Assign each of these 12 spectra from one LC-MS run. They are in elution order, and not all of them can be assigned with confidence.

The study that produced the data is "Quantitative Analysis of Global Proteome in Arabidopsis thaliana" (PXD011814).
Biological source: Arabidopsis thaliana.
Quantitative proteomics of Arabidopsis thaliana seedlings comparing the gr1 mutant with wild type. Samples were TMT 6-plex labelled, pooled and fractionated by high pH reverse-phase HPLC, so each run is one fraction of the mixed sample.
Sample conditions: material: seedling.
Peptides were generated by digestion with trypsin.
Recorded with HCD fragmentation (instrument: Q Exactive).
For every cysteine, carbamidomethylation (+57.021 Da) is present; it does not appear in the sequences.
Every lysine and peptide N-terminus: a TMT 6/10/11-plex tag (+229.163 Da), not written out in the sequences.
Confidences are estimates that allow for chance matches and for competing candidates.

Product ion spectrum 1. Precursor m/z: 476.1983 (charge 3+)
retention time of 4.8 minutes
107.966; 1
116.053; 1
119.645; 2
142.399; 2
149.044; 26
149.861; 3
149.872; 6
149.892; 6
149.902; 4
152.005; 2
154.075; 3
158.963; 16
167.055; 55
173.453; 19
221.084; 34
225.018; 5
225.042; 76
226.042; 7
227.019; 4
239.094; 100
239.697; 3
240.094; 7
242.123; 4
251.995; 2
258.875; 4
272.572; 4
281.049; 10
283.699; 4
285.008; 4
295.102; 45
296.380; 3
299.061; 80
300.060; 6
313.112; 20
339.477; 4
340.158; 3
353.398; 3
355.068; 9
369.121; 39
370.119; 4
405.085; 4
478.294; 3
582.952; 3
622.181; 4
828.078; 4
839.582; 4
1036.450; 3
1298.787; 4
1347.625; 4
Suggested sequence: not identified
Neutral mass: 1425.573 Da

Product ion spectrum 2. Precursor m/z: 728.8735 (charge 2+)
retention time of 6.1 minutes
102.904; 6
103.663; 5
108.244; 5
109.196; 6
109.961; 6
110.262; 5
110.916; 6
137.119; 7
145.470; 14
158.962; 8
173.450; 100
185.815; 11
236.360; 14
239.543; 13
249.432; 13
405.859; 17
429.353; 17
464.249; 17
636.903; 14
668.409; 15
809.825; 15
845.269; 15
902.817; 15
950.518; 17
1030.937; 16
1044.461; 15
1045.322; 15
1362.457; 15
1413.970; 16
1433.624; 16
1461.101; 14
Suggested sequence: unknown
Neutral mass: 1455.732 Da

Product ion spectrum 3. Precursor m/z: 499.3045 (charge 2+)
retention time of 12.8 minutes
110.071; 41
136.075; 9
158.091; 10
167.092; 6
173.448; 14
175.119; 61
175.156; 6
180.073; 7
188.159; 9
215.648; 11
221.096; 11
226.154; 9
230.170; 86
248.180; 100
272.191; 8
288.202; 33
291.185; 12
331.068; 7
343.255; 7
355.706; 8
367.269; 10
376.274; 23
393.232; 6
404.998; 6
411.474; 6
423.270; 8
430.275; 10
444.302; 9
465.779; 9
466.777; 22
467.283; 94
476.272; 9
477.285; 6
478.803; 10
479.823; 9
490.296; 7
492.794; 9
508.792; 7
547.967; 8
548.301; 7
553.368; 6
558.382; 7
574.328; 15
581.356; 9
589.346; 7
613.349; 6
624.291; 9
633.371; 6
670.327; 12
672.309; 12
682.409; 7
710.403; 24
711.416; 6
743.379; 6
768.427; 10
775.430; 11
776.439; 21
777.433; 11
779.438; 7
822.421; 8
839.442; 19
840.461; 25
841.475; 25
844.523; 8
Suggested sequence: no confident match
Neutral mass: 996.594 Da

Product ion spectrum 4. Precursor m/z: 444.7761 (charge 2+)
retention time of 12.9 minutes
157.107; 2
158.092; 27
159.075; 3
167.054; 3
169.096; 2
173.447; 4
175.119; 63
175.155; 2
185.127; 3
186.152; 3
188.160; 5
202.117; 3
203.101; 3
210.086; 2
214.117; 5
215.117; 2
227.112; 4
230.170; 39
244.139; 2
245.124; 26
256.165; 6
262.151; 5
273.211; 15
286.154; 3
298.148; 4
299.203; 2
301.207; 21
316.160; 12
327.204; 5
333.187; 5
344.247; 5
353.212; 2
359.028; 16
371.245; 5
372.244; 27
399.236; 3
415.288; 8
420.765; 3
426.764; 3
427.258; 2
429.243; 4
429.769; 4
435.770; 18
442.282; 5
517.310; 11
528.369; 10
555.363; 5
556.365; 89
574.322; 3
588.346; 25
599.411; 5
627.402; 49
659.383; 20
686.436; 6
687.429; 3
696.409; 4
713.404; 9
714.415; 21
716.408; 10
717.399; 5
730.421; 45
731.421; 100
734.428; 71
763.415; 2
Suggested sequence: ALAAASR (0.20); AALAASR (0.10)
Two adjacent residues could be the other way round.
Neutral mass: 887.538 Da
Peaks accounted for under the best match: {"y1-H2O": 157.107, "y1-NH3": 158.092, "internal AS": 159.075, "y1": 175.119, "internal LA": 185.127, "internal AAA": 214.117, "tag ion": 230.170, "y2-H2O": 244.139, "y2-NH3": 245.124, "internal LAA": 256.165, "y2": 262.151, "a1": 273.211, "b1": 301.207, "y3-NH3": 316.160, "internal LAAA": 327.204, "y3": 333.187, "precursor-H2O++": 435.770, "a4": 528.369, "b4": 556.365, "y6": 588.346, "a5": 599.411, "b5": 627.402}

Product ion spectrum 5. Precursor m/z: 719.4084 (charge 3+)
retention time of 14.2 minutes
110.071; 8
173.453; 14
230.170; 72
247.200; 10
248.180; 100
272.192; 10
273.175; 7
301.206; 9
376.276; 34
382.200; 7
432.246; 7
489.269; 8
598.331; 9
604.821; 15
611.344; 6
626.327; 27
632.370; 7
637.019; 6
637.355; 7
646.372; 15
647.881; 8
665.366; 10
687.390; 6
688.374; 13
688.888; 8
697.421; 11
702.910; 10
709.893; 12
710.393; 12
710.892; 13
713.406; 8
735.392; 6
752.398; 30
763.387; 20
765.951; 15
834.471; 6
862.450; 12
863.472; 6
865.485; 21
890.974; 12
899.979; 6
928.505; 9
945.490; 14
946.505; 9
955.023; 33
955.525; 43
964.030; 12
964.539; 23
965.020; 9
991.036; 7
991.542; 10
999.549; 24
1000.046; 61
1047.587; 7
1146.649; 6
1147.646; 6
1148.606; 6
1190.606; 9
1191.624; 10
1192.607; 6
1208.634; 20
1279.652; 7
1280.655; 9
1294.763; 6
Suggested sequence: none found
Neutral mass: 2155.203 Da

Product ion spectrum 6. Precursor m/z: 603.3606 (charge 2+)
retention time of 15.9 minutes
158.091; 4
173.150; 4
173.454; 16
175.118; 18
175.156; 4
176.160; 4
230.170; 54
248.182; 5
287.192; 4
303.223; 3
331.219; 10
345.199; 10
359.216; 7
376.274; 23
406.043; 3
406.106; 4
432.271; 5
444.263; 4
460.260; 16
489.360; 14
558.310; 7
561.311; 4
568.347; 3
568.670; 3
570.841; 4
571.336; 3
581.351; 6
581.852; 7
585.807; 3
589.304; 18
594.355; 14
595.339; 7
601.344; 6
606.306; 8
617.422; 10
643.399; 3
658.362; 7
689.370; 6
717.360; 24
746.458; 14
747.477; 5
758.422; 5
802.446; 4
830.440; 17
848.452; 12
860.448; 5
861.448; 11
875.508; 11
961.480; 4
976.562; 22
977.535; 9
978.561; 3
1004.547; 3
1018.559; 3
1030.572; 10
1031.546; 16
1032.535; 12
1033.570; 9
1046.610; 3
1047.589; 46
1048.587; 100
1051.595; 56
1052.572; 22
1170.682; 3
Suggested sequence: unknown
Neutral mass: 1204.707 Da

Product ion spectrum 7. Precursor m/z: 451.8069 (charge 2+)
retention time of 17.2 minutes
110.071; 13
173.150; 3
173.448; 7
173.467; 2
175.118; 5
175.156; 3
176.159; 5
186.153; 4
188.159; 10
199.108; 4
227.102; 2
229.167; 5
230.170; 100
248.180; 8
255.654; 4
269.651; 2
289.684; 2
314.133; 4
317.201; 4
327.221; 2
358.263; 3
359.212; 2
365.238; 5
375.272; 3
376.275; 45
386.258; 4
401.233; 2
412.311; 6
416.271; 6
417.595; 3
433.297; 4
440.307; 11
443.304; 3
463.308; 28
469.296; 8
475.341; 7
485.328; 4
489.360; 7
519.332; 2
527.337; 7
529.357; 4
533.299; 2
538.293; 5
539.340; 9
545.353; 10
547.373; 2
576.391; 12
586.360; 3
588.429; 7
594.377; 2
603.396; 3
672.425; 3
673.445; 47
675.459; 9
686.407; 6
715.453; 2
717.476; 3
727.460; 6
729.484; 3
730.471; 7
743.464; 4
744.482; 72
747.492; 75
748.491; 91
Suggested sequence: not identified
Neutral mass: 901.599 Da

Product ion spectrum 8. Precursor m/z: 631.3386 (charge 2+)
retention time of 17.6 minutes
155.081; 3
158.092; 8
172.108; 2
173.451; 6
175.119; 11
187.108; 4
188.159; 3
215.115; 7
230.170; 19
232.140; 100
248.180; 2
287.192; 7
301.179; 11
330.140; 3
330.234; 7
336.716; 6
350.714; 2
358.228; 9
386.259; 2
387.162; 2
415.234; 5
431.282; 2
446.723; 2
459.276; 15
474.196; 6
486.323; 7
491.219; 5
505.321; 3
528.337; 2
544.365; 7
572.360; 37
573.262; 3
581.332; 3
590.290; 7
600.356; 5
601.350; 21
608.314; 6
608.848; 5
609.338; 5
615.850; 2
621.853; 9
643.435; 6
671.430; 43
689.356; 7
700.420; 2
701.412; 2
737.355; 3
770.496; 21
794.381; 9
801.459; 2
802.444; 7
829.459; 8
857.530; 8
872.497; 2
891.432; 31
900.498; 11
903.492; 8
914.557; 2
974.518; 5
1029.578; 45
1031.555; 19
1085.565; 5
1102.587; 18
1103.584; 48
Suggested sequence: none found
Neutral mass: 1260.663 Da
A peptide near this m/z would explain some peaks: GATLVVSGDGR/2 at m/z 630.86, with y1 175.119, y2 232.140, b2 358.228, b3 459.276, y5 491.219, b4 572.360, y6 590.290, b5 671.430, y7 689.356, b6 770.496, y8 802.444, b7 857.530, y9 903.492, b8 914.557, b9 1029.578

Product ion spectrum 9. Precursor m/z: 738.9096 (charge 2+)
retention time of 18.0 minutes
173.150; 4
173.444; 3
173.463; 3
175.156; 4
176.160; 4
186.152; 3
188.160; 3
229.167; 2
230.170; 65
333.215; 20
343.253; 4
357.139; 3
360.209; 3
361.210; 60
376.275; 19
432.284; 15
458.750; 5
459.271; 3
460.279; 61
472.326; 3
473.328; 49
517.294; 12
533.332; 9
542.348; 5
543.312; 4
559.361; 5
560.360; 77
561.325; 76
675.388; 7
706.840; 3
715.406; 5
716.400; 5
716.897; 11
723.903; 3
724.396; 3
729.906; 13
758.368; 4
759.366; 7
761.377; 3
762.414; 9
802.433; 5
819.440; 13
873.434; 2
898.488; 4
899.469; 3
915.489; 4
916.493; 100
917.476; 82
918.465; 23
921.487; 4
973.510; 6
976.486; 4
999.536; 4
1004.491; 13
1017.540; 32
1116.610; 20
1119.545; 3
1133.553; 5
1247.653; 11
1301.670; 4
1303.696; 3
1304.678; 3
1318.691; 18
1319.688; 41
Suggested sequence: no reliable match
Neutral mass: 1475.805 Da

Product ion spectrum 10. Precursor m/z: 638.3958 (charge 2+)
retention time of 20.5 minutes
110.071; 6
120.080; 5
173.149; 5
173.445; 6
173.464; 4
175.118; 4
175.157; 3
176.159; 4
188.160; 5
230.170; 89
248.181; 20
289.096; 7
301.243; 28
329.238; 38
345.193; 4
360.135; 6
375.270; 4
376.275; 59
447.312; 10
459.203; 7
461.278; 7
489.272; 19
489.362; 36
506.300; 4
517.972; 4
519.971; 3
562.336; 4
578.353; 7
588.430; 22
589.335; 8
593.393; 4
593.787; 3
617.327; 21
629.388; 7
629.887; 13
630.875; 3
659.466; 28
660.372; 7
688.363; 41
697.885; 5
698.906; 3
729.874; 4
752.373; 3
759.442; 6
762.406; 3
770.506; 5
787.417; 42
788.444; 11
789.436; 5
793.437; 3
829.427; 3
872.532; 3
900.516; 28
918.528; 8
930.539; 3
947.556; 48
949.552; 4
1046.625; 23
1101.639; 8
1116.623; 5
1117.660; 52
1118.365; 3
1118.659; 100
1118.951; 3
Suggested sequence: VCQAVLK (0.90)
Chemical formula: C51[13C]8H104N12[15N]2O14S; Cleavages seen: 6 of 6; Neutral mass: 1274.777 Da; Residues whose order the peaks leave open: none
Peaks accounted for: {"tag ion": 230.170, "internal CQ": 289.096, "a1": 301.243, "b1": 329.238, "internal CQA": 360.135, "y1": 376.275, "internal CQAV": 459.203, "a2": 461.278, "b2": 489.272, "y2": 489.362, "y3": 588.430, "a3": 589.335, "b3": 617.327, "precursor-H2O++": 629.388, "precursor-NH3++": 629.887, "y4": 659.466, "a4": 660.372, "b4": 688.363, "y5-NH3": 770.506, "b6": 900.516, "y6": 947.556}

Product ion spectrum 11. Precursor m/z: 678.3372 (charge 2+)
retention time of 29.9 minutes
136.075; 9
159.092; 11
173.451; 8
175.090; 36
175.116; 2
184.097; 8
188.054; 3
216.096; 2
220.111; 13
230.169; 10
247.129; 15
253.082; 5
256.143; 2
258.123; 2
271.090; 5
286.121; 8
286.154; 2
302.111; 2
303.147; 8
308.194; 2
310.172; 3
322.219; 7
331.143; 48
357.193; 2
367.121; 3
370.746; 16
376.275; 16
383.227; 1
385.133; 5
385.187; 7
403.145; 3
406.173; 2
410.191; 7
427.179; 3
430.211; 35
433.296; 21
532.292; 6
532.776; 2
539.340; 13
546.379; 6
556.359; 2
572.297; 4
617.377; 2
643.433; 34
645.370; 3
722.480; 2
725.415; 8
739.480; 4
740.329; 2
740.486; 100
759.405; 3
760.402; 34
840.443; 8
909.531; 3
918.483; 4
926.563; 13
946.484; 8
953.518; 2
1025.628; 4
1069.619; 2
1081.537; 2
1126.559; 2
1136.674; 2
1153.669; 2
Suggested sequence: no confident match
Neutral mass: 1354.660 Da

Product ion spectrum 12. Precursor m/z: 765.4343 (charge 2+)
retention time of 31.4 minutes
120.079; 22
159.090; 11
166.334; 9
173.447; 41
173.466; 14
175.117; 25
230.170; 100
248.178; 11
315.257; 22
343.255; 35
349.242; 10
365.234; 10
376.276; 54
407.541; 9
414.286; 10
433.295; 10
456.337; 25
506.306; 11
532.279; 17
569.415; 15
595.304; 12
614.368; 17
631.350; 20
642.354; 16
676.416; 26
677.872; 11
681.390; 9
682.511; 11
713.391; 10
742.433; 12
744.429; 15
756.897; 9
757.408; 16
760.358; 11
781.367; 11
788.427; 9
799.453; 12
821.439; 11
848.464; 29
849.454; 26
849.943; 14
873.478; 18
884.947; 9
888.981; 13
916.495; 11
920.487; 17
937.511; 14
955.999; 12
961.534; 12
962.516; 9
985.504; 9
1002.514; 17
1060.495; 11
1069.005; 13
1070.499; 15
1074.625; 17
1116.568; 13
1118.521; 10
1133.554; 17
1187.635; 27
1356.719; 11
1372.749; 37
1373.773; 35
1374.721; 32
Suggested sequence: LAAEQGWLSLGR (0.70)
Neutral mass: 1528.854 Da
Peaks accounted for: {"imm. W": 159.090, "y1": 175.117, "tag ion": 230.170, "a1": 315.257, "b1": 343.255, "b2": 414.286, "b4": 614.368, "b5": 742.433, "y7": 788.427, "b6": 799.453, "y8": 916.495, "y10": 1116.568, "y11": 1187.635}